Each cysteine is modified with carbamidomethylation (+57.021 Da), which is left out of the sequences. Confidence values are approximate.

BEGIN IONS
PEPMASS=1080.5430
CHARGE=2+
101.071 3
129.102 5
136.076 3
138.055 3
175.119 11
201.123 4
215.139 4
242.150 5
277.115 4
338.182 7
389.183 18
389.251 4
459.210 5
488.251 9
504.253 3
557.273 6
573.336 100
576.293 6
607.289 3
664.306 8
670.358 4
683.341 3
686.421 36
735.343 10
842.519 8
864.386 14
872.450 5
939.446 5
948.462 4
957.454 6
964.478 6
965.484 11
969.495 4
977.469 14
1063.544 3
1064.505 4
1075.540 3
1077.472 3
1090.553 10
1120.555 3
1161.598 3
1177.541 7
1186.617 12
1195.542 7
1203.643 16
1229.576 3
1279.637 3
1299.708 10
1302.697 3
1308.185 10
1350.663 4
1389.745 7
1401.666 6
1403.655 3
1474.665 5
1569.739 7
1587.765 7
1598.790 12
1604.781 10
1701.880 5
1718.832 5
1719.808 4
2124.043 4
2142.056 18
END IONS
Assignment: LTEDPNTSVLLLEAGGPDYR
Chance of being right: 0.99
Formula: C94H150N24O34
Error: -1.5 ppm
Share of listed intensity explained: 27%
Bonds covered: 13 of 19
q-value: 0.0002
Taxon: Escherichia coli
Marked peaks: 175.119 is y1 +R | 338.182 is y2 +Y | 607.289 is y5 +GPD | 664.306 is y6 +G | 735.343 is y7 +A | 864.386 is y8 +E | 977.469 is y9 +L | 1090.553 is y10 +L | 1203.643 is y11 +L | 1302.697 is y12 +V | 1389.745 is y13 +S | 1701.880 is y16 +PNT | 215.139 is b2 +LT | 459.210 is b4 +ED | 957.454 is b9 | 1186.617 is y11-NH3 | 964.478 is y18-H2O++ | 939.446 is b9-H2O | 136.076 is imm Y

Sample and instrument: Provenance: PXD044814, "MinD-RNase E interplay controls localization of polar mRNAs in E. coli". organism=Escherichia coli. Recorded for this sample: strain: chi1488 (minicell-producing); material: minicells (cell poles); extract: anti-GFP pull-down of MS2-GFP-bound RNA, on-bead tryptic digest. The proteins were cleaved with trypsin. The measurements were made on Q Exactive Plus. These are deconvoluted peaks, so an ion of higher charge, the precursor included, can appear at its 1+ m/z.